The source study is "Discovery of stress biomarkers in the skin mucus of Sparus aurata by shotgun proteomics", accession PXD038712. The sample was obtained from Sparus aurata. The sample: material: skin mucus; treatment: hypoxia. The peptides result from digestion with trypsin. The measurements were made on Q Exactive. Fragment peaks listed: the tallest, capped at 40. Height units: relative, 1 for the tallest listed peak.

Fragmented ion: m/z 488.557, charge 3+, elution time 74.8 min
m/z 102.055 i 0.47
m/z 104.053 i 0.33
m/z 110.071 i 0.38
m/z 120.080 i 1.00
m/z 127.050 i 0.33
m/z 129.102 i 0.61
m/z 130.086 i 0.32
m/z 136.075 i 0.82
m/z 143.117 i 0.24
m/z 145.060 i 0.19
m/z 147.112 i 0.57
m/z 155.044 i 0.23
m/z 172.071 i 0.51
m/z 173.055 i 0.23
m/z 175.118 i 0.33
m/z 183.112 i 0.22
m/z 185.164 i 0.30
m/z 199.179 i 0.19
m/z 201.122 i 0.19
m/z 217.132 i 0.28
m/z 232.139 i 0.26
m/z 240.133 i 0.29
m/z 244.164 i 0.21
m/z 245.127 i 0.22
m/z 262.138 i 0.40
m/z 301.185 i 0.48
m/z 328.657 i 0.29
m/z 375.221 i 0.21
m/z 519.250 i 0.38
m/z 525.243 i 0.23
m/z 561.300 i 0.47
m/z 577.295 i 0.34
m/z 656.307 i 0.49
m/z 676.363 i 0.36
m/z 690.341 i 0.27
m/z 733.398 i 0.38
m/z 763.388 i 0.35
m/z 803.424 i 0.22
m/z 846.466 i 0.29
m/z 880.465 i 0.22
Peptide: DGELM(+15.99)FVHSAEGR - 0.99
Mods: oxidation on M5
Elemental formula: C61H94N18O22S
Theoretical neutral mass: 1462.6511 Da
Bond coverage: 6 of 12
Neutral mass: 1462.649 Da
Order taken from the database: D1-G2, E3-L4, M5-V7, S9-E11
Fragment annotation: 120.080: F immonium, 656.307: y6, 102.055: E immonium, 519.250: y5, 110.071: H immonium, 104.053: M immonium, 175.118: y1, 328.657: y6++, 232.139: y2, 155.044: b2-H2O, 173.055: b2, 525.243: y9++, 145.060: a2
Probably mixed in: GNLEWLDK/2 at m/z 487.75, with 147.112: y1, 172.071: b2, 262.138: y2, 375.221: y3, 561.300: y4, 690.341: y5, 803.424: y6